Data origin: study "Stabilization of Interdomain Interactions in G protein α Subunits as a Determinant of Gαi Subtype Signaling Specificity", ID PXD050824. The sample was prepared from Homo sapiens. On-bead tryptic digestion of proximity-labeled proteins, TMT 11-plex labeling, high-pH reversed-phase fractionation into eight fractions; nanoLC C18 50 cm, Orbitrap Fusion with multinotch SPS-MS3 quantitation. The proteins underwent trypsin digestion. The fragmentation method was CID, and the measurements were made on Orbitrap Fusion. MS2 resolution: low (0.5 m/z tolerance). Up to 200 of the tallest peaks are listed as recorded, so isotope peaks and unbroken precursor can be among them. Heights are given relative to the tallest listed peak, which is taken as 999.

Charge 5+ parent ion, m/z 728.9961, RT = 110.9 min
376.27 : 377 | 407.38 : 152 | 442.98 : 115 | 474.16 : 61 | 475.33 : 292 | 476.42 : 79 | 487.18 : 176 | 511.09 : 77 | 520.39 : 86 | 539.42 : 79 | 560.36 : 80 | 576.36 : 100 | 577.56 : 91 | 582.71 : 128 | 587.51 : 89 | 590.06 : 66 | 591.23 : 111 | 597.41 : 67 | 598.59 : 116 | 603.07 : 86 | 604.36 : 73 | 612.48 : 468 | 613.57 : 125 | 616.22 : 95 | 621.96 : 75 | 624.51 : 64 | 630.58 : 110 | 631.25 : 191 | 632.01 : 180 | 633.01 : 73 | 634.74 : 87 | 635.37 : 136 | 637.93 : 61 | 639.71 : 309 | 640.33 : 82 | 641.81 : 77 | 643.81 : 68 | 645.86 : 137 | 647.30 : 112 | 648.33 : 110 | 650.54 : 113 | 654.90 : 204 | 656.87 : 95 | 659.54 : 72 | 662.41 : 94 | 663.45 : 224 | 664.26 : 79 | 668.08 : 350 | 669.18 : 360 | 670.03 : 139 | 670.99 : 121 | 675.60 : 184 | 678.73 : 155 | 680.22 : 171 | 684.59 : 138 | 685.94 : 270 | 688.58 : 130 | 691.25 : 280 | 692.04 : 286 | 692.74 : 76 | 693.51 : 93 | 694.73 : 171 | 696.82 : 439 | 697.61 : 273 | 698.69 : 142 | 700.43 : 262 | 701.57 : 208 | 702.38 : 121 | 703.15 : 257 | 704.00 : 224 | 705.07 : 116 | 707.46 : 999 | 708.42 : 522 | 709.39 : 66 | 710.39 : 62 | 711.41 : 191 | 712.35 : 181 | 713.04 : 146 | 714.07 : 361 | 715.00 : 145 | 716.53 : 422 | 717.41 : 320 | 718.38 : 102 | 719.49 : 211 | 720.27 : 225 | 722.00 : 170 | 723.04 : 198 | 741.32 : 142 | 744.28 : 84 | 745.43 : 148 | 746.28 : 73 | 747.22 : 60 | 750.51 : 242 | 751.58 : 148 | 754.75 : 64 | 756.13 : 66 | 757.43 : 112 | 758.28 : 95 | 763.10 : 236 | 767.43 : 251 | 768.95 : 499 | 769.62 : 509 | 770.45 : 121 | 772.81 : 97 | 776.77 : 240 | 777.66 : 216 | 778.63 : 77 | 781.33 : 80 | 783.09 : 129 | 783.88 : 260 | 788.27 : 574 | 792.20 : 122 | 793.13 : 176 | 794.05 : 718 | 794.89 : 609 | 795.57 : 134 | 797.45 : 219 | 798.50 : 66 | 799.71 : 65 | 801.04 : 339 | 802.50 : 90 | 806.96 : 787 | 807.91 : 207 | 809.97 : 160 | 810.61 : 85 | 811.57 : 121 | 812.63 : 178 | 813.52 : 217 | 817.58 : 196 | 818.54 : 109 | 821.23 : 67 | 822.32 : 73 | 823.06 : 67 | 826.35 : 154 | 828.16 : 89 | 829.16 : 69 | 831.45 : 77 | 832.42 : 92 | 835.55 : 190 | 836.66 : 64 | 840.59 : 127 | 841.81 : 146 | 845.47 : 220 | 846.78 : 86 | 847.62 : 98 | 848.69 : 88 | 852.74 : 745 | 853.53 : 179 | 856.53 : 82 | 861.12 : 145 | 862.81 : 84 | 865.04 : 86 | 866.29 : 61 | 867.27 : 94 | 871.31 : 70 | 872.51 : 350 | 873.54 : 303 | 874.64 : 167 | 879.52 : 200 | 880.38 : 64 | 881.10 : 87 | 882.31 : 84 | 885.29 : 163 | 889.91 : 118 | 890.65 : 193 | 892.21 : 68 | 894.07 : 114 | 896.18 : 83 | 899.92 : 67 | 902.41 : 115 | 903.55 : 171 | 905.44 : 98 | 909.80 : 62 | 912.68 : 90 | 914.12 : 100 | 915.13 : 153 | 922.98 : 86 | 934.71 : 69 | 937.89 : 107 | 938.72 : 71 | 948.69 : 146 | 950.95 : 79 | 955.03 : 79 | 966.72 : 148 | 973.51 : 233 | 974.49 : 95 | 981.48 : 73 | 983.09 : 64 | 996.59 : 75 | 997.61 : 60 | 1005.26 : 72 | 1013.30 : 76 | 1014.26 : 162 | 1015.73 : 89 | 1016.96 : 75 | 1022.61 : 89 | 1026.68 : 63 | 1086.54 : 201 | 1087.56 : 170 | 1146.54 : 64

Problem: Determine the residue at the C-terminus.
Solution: That is lysine (K).

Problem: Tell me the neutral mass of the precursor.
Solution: That works out to 3639.944 Da: (m/z − 1.00728) × 5.

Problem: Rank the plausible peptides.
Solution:
1. (tmt)-QEEQSAAIHISETLEQK(tmt)PHFESSTVK(tmt)	99%

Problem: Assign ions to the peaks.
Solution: y1 376.27, y2 475.33, y2 isotope 476.42, b2 487.18, y3 576.36, b9²⁺ 612.48, b3 616.22, y4 663.45, y4 isotope 664.26, b10²⁺ 669.18, b4 744.28, y5 750.51, y5 isotope 751.58, y17³⁺ 806.96, b5 831.45, y18³⁺ 852.74, b19³⁺ 872.51, y6 879.52, y6 isotope 880.38, b6 902.41, b15²⁺ 948.69, b7 973.51, b7 isotope 974.49, y7 1026.68, b8 1086.54, b8 isotope 1087.56

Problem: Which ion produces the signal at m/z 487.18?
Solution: Peak m/z 487.18 -> b2: the first 2 residues (QE), charge 1+.